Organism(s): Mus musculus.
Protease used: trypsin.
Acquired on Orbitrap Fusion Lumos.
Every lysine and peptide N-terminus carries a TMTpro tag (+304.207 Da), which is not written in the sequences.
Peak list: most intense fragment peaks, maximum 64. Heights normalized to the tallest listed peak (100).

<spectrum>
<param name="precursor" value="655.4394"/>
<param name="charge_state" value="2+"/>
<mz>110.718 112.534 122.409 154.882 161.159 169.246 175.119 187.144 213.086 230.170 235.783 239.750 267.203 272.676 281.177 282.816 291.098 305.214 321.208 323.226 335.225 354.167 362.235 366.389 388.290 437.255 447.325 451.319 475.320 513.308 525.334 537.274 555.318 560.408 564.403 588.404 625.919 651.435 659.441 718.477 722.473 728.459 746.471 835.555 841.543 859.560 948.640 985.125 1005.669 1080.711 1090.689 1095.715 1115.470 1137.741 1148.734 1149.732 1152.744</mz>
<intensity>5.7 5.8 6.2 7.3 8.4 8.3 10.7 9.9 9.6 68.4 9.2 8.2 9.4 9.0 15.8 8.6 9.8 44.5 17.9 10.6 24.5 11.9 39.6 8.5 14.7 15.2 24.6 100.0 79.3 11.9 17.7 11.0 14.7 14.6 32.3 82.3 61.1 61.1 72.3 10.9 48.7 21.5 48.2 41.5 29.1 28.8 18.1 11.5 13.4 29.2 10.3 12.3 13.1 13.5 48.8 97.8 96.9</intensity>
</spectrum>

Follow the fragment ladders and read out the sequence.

Charge 2+ and m/z 655.4394 put the neutral mass of the precursor at 1308.864 Da.

y series from the C-terminal end, starting value H2O + H+ (19.018):
y1 451.319: +432.301 = K(+304.21)
y2 564.403: +113.084 = L/I
y3 651.435: +87.032 = S
y4 722.473: +71.038 = A
y5 835.555: +113.082 = L/I
y6 948.640: +113.085 = L/I
From the last y ion to the intact peptide (MH+): 361.23 = G with the terminal +304.21

Stepping through the b ions from the N-terminus, beginning from a proton (1.007):
b1 362.235: +361.228 = G with the terminal +304.21
b2 475.320: +113.085 = L/I
b3 588.404: +113.084 = L/I
b4 659.441: +71.037 = A
b5 746.471: +87.030 = S
b6 859.560: +113.089 = L/I
Subtracting water and the last b ion from MH+: 432.30 = K(+304.21)

Matched to GLLASIK, 1308.863 Da calc. The ladders do not distinguish L from I.

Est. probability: 0.99
Interpreted peaks: 451.319 [y1] | 588.404 [b3] | 475.320 [b2] | 659.441 [b4] | 651.435 [y3] | 722.473 [y4] | 746.471 [b5] | 305.214 [cleaved tag] | 835.555 [y5] | 362.235 [b1] | 564.403 [y2] | 841.543 [b6-18] | 859.560 [b6] | 447.325 [a2] | 728.459 [b5-18] | 948.640 [y6] | 560.408 [a3] | 718.477 [a5]